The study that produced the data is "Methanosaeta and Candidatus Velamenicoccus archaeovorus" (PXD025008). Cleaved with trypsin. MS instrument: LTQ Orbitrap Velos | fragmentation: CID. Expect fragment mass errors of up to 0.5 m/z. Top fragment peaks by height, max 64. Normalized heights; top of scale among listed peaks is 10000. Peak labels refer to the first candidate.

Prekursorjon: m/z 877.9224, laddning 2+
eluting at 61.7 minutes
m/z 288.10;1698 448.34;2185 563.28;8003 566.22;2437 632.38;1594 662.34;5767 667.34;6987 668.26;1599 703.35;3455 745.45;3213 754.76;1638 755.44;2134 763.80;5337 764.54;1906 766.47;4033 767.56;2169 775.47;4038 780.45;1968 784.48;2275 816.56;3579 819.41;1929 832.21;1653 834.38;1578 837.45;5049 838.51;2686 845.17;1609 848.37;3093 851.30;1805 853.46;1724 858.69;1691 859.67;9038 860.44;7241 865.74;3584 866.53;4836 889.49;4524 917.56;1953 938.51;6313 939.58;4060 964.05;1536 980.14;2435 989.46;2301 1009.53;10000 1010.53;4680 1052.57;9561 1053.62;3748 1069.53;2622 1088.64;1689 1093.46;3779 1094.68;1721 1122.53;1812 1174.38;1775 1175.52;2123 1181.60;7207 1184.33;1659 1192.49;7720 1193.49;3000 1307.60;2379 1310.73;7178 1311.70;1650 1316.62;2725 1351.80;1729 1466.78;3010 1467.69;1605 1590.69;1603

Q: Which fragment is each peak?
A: 1052.57 = y9, 563.28 = y5, 1192.49 = b10, 1181.60 = y10, 1310.73 = y11, 662.34 = y6, 763.80 = y13++, 889.49 = y8, 775.47 = y7, 1093.46 = b9, 1053.62 = y9 M+1, 703.35 = b6, 848.37 = b7-H2O, 1193.49 = b10 M+1, 1307.60 = b11, 448.34 = y4, 1175.52 = b10-NH3, 288.10 = a3, 1311.70 = y11 M+1, 1590.69 = b14-H2O

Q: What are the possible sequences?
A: DISEEEYNLVDSTIK (prob. 99%)

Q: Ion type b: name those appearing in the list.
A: b6, b9, b10 and b11.

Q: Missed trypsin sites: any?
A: None.

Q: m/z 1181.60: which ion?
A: m/z 1181.60 corresponds to y10, i.e. the last 10 residues (EYNLVDSTIK), charge 1+.